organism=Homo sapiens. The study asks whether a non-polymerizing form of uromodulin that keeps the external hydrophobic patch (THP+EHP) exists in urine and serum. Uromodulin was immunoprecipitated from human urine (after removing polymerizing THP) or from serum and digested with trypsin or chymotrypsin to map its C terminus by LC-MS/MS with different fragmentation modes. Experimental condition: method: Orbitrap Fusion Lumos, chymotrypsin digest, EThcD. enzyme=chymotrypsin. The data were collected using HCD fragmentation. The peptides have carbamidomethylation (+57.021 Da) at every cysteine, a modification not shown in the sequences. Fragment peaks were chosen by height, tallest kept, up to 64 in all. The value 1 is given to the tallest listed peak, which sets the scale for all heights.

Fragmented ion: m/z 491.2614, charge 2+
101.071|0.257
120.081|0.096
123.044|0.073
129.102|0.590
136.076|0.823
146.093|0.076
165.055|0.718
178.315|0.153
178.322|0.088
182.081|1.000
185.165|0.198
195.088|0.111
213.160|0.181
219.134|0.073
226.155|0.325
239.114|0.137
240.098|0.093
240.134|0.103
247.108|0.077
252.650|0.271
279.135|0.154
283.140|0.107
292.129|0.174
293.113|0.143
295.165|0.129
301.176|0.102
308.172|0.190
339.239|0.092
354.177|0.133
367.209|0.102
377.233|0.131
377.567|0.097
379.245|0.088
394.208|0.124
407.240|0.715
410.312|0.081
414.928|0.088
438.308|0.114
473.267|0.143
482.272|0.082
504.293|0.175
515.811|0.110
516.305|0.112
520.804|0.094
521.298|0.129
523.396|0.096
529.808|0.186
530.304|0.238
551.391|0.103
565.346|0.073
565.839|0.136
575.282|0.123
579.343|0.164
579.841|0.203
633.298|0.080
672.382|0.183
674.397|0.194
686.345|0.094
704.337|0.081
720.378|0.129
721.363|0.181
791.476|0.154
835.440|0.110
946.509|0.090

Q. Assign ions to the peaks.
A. 182.081: y1 +Y, 575.282: y5, 195.088: b2 +HG, 308.172: b3 +L, 407.240: b4 +V, 504.293: b5 +P, 252.650: b5 2+, 301.176: b6 2+ +P, 672.382: b7 +A, 292.129: y2-H2O, 293.113: y2-NH3, 379.245: a4, 394.208: PPAQ internal, 101.071: immonium Q, 136.076: immonium Y

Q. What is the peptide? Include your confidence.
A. HGLVPPAQY
Chance of being right: 99%

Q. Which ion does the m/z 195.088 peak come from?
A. m/z 195.088 represents b2, namely the first 2 residues (HG), charge 1+.

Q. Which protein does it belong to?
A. IgGFc-binding protein (FCGBP, Q9Y6R7), residues 2280 to 2288.

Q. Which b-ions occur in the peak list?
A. b2, b3, b4, b5, b6 and b7.

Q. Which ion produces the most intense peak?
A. m/z 182.081 is assigned as y1, that is, the last residue (Y), charge 1+.